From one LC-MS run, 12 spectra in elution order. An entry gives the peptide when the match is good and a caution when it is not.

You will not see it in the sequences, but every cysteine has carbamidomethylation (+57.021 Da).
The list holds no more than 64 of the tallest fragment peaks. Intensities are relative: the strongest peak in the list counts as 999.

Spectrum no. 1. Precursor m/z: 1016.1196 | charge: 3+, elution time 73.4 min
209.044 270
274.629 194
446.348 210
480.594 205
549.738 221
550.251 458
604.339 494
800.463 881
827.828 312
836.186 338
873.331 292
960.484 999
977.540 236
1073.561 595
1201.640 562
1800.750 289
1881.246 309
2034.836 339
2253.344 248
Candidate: HFGAHPLDCEFCGGCVQICPVGAITSR via the M+1 peak, 90%
Modified residues: only the fixed ones; Backbone bonds with an ion: 7 of 26
Fragment matches:
604.339,y6
800.463,y8
960.484,y9
1073.561,y10
1201.640,y11
550.251,b5
873.331,b15²⁺

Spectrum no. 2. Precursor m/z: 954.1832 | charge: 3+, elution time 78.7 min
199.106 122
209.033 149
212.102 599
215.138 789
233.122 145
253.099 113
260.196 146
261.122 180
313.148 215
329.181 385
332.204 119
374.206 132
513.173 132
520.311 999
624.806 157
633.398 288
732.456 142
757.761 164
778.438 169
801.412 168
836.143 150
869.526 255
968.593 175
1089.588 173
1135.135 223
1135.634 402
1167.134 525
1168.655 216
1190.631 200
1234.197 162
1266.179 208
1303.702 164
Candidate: TINPTPGGPDREPLM[Oxidation]VTVVHVLPYLK via the M+1 peak, 85%; or anything else, 15%
Modified residues: oxidation on M15; Backbone bonds with an ion: 9 of 25
Fragment matches:
260.196,y2
520.311,y4
633.398,y5
732.456,y6
869.526,y7
968.593,y8
1167.134,y21²⁺
1266.179,y23²⁺
215.138,b2
329.181,b3
1135.135,y21-CH4SO²⁺
199.106,PT internal
212.102,NP internal
261.122,PY internal
313.148,NPT internal
374.206,LPY internal
1135.634,y21-CH4SO²⁺ isotope

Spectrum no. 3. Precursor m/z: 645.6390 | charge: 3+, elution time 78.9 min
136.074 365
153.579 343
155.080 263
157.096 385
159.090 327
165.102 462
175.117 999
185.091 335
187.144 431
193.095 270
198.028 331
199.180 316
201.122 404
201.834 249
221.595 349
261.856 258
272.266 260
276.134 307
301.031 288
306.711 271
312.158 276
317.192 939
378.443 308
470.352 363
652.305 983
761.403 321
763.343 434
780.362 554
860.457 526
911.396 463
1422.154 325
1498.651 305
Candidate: FQTTPSLFTMQGYDAAR via the M+1 peak, 90%
Modified residues: none; Backbone bonds with an ion: 6 of 16
Fragment matches:
175.117,y1
317.192,y3
652.305,y6
780.362,y7
911.396,y8
276.134,b2
763.343,y7-NH3
136.074,imm(Y)

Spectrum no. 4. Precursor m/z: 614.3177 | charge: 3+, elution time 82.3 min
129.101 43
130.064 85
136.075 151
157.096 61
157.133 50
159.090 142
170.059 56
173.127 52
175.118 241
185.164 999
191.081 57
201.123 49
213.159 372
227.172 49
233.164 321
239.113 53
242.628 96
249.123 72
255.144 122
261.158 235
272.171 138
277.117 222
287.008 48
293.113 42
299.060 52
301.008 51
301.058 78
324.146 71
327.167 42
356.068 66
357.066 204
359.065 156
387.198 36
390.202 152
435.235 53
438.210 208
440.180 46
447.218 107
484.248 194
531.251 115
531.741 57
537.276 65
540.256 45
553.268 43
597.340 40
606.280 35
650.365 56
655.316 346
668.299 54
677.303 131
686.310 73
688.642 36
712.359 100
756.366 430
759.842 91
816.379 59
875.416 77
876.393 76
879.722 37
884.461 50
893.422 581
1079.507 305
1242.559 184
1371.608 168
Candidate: ALTNHLFSLMDLPPDR via the M+1 peak, 90%
Modified residues: none; Backbone bonds with an ion: 8 of 15
Fragment matches:
175.118,y1
387.198,y3
484.248,y4
242.628,y4²⁺
597.340,y5
712.359,y6
537.276,b5
650.365,b6
884.461,b8
157.133,a2

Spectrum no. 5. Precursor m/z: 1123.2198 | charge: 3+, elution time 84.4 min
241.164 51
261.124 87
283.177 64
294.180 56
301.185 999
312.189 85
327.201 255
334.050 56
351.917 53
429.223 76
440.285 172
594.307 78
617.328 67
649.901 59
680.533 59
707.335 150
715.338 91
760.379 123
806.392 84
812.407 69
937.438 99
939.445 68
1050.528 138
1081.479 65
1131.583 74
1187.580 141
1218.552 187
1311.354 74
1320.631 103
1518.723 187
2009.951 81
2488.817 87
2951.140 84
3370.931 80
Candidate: LPTKPNPSGVYIM[Oxidation]FEGTPYAHLMVYQDPGK via the M+1 peak, 90%
Modified residues: oxidation on M13; Backbone bonds with an ion: 9 of 29
Fragment matches:
301.185,y3
707.335,y6
806.392,y7
937.438,y8
1050.528,y9
1187.580,y10
594.307,y10²⁺
1518.723,y13
312.189,b3
440.285,b4
294.180,b3-H2O
261.124,IM[Oxidation] internal
327.201,PTK internal
617.328,PSGVYI internal

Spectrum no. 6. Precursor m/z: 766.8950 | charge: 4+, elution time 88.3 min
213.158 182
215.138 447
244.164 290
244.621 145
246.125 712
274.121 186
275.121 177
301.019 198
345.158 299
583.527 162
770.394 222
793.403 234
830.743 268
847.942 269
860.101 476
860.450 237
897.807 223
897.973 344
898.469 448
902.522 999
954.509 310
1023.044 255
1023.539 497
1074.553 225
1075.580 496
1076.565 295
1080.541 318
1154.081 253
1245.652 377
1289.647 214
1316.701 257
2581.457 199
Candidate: IVCIAQAFDHLTAETPGRSPLPIDDAVR via the M+2 peak, 80%; or IVCIAQ[Deamidated]AFDHLTAETPGRSPLPIDDAVR via the M+1 peak, 10%
The extra dalton could be deamidation or an isotope peak.
Fragment matches, assuming the first:
897.973,y17²⁺
954.509,y18²⁺
1023.044,y19²⁺
1080.541,y20²⁺
1154.081,y21²⁺
793.403,y22³⁺
213.158,b2
898.469,y17²⁺ isotope
1023.539,y19²⁺ isotope

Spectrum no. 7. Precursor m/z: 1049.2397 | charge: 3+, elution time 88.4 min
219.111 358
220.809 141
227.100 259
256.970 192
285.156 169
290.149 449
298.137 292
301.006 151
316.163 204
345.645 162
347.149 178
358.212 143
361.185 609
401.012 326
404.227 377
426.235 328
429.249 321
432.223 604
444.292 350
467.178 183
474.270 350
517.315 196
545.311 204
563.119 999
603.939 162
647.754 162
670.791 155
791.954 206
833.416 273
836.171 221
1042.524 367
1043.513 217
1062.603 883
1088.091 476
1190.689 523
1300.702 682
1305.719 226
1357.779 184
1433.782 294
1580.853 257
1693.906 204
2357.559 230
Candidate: AFAAALPEAKPGDLVLFGADKPAVVHDVLGR via the M+1 peak, 90%
Modified residues: none; Backbone bonds with an ion: 13 of 30
Fragment matches:
444.292,y4
1062.603,y10
1190.689,y11
1305.719,y12
1433.782,y14
1580.853,y15
1693.906,y16
1088.091,y21²⁺
1300.702,y25²⁺
219.111,b2
290.149,b3
361.185,b4
432.223,b5
545.311,b6
474.270,y9-H2O²⁺
404.227,a5
227.100,PE internal
298.137,PEA internal
426.235,PEAK internal

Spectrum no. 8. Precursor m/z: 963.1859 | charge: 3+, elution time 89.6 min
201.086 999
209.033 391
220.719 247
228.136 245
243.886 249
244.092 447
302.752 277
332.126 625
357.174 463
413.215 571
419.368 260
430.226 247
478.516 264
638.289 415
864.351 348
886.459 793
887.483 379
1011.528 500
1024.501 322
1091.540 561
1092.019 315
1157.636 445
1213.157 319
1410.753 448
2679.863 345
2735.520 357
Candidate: AEMLQSLAIRPNIPEVLNNLGTVHEK via the M+1 peak, 60%; or anything else, 40%
Fragment matches:
413.215,y3
1011.528,y9
887.483,y16²⁺
1157.636,y21²⁺
201.086,b2
332.126,b3
1213.157,y22-NH3²⁺

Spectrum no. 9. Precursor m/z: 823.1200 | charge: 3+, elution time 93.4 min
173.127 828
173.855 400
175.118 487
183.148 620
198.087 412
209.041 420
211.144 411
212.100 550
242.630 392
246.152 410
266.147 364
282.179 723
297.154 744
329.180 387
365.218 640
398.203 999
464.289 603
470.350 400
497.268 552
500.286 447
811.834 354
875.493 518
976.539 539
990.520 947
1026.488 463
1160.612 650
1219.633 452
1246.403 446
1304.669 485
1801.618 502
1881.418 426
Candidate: TVQSVPPAVVLASGGLDSTVTAAVAR via the M+1 peak, 90%
Modified residues: none; Backbone bonds with an ion: 8 of 25
Fragment matches:
175.118,y1
246.152,y2
875.493,y9
990.520,y10
1160.612,y12
1304.669,y14
976.539,y21²⁺
329.180,b3
398.203,b4-H2O
497.268,b5-H2O
173.127,a2
266.147,PPA internal
365.218,VPPA internal

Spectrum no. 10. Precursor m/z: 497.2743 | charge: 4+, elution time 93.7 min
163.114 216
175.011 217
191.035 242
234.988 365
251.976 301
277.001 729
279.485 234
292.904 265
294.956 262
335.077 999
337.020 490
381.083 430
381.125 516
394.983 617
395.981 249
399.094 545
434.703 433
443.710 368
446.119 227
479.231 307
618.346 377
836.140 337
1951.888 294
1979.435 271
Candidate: DRHAAYATALALLAASIEK via the M+1 peak, 60%; or anything else, 40%
Fragment matches:
618.346,y6
443.710,b8²⁺
479.231,b9²⁺
434.703,b8-H2O²⁺

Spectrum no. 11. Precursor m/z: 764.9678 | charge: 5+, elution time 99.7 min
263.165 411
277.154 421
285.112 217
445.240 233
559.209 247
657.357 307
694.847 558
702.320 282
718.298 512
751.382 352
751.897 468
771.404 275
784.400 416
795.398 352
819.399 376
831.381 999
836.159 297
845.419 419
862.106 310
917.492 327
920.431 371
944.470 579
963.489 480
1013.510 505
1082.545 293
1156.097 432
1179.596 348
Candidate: SMRPDMILM[Oxidation]SGGTDGGAVTHVVEMAEYVAAAEPRPR via the M+3 peak, 55%; or anything else, 45%
Fragment matches:
263.165,y4²⁺
795.398,y14²⁺
1013.510,y18²⁺
718.298,b6
831.381,b7
944.470,b8

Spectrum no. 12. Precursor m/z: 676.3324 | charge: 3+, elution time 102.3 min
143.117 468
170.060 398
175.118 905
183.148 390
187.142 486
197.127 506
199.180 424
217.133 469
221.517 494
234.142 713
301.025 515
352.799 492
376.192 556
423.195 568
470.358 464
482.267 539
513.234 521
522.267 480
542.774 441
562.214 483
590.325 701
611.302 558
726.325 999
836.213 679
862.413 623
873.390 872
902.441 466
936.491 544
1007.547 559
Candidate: VN[Deamidated]GLHPFIGAFFDEFTSK, 85%; or anything else, 15%
Modified residues: deamidation on N2; Backbone bonds with an ion: 8 of 17
Fragment matches:
234.142,y2
482.267,y4
611.302,y5
726.325,y6
873.390,y7
522.267,b5
936.491,b9
1007.547,b10
423.195,N[Deamidated]GLH internal

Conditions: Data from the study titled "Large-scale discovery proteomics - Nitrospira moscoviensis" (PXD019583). Taxon: Nitrospira moscoviensis. Sample details: run type: fraction series; strain: M-1; genome: NZ_CP011801.1; material: cells; medium: NOB mineral salts medium with nitrite; setting: membrane bioreactor, steady state; extract: soluble protein fraction, high pH reversed-phase fractionated; fraction: high pH fraction 7. Protease: trypsin. Measured on Q Exactive.